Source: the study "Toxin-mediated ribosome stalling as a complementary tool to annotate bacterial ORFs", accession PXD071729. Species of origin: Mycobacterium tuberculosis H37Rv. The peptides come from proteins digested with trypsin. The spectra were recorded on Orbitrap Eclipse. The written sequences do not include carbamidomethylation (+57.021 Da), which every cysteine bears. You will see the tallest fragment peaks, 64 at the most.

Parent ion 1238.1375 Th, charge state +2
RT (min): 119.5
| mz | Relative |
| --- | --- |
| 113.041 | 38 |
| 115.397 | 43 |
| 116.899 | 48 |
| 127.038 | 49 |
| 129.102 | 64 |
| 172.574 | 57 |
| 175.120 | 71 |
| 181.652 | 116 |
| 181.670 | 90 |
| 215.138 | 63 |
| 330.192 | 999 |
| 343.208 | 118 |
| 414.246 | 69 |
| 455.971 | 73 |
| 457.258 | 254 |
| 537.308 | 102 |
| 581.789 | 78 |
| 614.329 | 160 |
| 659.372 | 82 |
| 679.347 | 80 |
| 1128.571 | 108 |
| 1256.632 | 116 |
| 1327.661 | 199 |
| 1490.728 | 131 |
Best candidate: LLAANAAAAAFYAQALQSDEAAPAR (confidence 0.90)
Chemical formula: C109H171N31O35
Calculated monoisotopic mass: 2474.2554 Da
Precursor error: +2.0 ppm
Cleavages seen: 8 of 24
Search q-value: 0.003
Protein: DNA primase (dnaG, P9WNW1)
Position in protein: 117-141
Protein's organism: Mycobacterium tuberculosis
Neutral mass: 2474.260 Da
Order not fixed by the main ion series: L1-F11, A15-D19, E20-A21, P23-A24
What each peak is:
* 175.120 = y1
* 343.208 = y3
* 414.246 = y4
* 537.308 = b6-NH3
* 614.329 = y6
* 1128.571 = y11
* 1256.632 = y12
* 1327.661 = y13
* 1490.728 = y14